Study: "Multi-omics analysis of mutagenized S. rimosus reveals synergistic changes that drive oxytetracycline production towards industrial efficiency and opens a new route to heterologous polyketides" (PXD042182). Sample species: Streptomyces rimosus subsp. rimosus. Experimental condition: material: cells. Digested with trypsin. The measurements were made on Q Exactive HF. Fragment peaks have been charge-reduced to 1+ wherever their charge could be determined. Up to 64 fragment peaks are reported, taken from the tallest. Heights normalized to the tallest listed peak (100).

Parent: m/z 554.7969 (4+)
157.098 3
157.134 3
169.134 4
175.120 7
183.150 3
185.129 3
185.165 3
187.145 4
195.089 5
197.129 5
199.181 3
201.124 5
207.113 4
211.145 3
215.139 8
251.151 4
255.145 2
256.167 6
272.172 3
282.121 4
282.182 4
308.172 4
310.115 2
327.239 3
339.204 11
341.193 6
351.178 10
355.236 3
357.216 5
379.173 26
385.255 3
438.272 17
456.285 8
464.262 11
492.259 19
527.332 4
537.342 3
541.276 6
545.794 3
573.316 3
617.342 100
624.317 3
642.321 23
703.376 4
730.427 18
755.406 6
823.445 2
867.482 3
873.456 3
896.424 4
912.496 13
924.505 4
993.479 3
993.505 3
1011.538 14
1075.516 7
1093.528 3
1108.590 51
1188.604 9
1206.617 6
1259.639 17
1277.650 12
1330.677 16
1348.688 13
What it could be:
1. ELIDAHREELAALITAEHGK - 90%
Monoisotopic mass: 2215.1597 Da
Share of listed intensity explained: 34%
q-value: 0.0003
From protein: methylmalonate-semialdehyde dehydrogenase (CoA acylating) (mmsA2, A0ABY3Z6H3)
Location: 74-93
Ion assignments:
157.098 3 ?
157.134 3 ?
169.134 4 ?
175.120 7 ?
183.150 3 ?
185.129 3 ?
185.165 3 ?
187.145 4 ?
195.089 5 ?
197.129 5 ?
199.181 3 ?
201.124 5 ?
207.113 4 ?
211.145 3 ?
215.139 8 a_2
251.151 4 ?
255.145 2 ?
256.167 6 internal LAA
272.172 3 ?
282.121 4 ?
282.182 4 ?
308.172 4 ?
310.115 2 ?
327.239 3 ?
339.204 11 ?
341.193 6 y_3
351.178 10 ?
355.236 3 ?
357.216 5 ?
379.173 26 ?
385.255 3 ?
438.272 17 ?
456.285 8 ?
464.262 11 ?
492.259 19 ?
527.332 4 ?
537.342 3 ?
541.276 6 y_5
545.794 3 ?
573.316 3 ?
617.342 100 ?
624.317 3 y_6-H2O
642.321 23 y_6
703.376 4 ?
730.427 18 ?
755.406 6 y_7
823.445 2 ?
867.482 3 ?
873.456 3 ?
896.424 4 ?
912.496 13 ?
924.505 4 ?
993.479 3 ?
993.505 3 ?
1011.538 14 ?
1075.516 7 b_9-H2O
1093.528 3 b_9
1108.590 51 prec++
1188.604 9 b_10-H2O
1206.617 6 b_10
1259.639 17 b_11-H2O
1277.650 12 b_11
1330.677 16 b_12-H2O
1348.688 13 b_12